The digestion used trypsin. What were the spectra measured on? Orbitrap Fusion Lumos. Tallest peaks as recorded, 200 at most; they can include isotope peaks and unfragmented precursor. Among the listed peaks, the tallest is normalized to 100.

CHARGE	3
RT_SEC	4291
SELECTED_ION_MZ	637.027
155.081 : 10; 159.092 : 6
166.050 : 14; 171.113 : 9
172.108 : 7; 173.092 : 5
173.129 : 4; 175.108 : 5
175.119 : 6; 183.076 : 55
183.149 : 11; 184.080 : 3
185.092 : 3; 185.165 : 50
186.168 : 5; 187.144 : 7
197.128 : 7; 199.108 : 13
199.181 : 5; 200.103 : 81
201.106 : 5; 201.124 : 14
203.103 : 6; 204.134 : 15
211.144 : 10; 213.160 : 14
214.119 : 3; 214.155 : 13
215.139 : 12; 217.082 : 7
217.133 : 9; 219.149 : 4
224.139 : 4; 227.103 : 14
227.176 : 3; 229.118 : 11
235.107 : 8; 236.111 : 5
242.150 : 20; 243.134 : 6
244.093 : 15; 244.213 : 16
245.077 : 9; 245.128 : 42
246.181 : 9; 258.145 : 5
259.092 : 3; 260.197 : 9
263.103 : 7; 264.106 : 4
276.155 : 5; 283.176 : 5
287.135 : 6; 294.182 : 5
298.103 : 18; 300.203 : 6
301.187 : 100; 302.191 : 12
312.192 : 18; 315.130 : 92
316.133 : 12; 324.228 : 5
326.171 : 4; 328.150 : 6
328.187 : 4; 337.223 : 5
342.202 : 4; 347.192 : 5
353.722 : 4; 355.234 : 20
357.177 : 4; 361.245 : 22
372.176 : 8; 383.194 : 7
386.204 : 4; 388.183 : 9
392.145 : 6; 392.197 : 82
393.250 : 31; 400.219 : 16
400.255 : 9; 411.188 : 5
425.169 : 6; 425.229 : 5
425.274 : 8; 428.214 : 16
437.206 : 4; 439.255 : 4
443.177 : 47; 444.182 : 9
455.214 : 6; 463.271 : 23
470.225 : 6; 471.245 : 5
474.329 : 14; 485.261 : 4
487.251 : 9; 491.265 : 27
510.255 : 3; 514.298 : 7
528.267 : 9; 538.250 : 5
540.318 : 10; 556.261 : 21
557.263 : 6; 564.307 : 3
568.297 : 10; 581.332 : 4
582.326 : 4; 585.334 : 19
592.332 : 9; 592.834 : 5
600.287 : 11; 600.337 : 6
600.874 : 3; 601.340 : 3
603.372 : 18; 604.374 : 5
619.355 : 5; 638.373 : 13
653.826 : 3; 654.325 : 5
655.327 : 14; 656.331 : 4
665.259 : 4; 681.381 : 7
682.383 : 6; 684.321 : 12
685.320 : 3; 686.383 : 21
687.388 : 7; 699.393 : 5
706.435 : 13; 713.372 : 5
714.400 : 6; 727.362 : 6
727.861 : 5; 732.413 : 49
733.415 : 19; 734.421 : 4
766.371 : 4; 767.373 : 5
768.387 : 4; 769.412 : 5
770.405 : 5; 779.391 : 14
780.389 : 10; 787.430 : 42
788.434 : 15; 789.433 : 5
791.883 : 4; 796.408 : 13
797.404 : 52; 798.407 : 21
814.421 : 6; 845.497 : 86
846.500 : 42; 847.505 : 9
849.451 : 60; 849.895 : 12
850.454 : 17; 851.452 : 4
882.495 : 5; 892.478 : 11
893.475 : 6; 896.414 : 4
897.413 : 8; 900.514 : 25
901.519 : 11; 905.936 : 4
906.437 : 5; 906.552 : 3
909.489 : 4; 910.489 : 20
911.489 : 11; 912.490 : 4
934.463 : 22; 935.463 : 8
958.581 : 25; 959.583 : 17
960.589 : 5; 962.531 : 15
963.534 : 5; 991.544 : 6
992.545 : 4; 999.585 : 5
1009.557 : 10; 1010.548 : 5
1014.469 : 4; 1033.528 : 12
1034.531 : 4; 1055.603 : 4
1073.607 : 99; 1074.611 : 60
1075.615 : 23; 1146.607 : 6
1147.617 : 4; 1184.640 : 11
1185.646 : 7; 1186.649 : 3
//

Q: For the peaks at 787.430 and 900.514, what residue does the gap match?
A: Gap 113.084: leucine or isoleucine (L/I), residue mass 113.084.

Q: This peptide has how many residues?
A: The peptide has 18 residues.

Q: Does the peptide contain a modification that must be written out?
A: No modification to report.

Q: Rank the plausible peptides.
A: QLLPETDIVITTANVPGK, probability 99%

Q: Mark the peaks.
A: y2+ = 204.134, a2+ = 214.155, b2-H2O+ = 224.139, b2+ = 242.150, y3-H2O+ = 283.176, internal-TAN = 287.135, y3+ = 301.187, y3+ 13C = 302.191, internal-LLP = 324.228, internal-PET = 328.150, internal-DIV = 328.187, b3-H2O+ = 337.223, b3+ = 355.234, internal-TANV = 386.204, internal-TTAN = 388.183, y4+ = 400.255, internal-PETD = 443.177, internal-PETD 13C = 444.182, y5+ = 514.298, internal-PETDI = 556.261, internal-PETDI 13C = 557.263, b5-NH3+ = 564.307, b5+ = 581.332, y6+ = 585.334, internal-PETDIV = 655.327, internal-PETDIV 13C = 656.331, y7+ = 686.383, y7+ 13C = 687.388, a7+ = 769.412, y8-NH3+ = 770.405, b7-H2O+ = 779.391, b7-H2O+ 13C = 780.389, y8+ = 787.430, y8+ 13C = 788.434, y8+ 13C2 = 789.433, b7+ = 797.404, b7+ 13C = 798.407, a8+ = 882.495, b8-H2O+ = 892.478, b8-H2O+ 13C = 893.475, y9+ = 900.514, y9+ 13C = 901.519, b8+ = 910.489, b8+ 13C = 911.489, b8+ 13C2 = 912.490, b9-H2O+ = 991.544, b9-H2O+ 13C = 992.545, y10+ = 999.585, b9+ = 1009.557

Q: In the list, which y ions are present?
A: y2, y3, y4, y5, y6, y7, y8, y9 and y10.